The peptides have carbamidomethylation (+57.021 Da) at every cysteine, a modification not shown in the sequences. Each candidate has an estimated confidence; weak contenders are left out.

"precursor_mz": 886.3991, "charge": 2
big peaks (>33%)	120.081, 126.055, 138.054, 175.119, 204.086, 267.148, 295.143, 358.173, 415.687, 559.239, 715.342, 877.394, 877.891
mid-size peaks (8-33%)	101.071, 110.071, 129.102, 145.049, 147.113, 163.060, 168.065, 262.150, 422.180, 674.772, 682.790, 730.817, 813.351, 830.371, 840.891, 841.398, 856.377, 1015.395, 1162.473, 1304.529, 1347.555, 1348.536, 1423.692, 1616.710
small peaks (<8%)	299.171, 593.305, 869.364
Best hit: FFIGQFSDDRHCSR - confident
PTMs: only the fixed ones | Elemental formula: C77H110N24O23S | Calculated monoisotopic mass: 1770.7896 Da | Share of listed intensity explained: 63% | Taxon: Homo sapiens | Order not fixed by the main ion series: G4-Q5, F6-D8
Fragment ions:
| m/z | ion |
|---|---|
| 101.071 | imm. Q |
| 110.071 | imm. H |
| 120.081 | imm. F |
| 175.119 | y(1) |
| 262.150 | y(2) |
| 267.148 | a(2) |
| 295.143 | b(2) |
| 299.171 | internal-IGQ |
| 422.180 | y(3) |
| 559.239 | y(4) |
| 593.305 | b(5) |
| 682.790 | y(11)++ |
| 715.342 | y(5) |
| 730.817 | y(12)-NH3++ |
| 830.371 | y(6) |
| 877.394 | precursor-H2O++ |
| 877.891 | precursor-NH3++ |
| 1015.395 | y(8)-NH3 |
| 1162.473 | y(9)-NH3 |
| 1347.555 | y(11)-NH3 |

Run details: The sample was sourced from Homo sapiens. Sample conditions: run type: fraction series; strain: HCCLM3; material: cells; health: hepatocellular carcinoma; method: Q Exactive, data-dependent LC-MS/MS. Precursors were fragmented using HCD.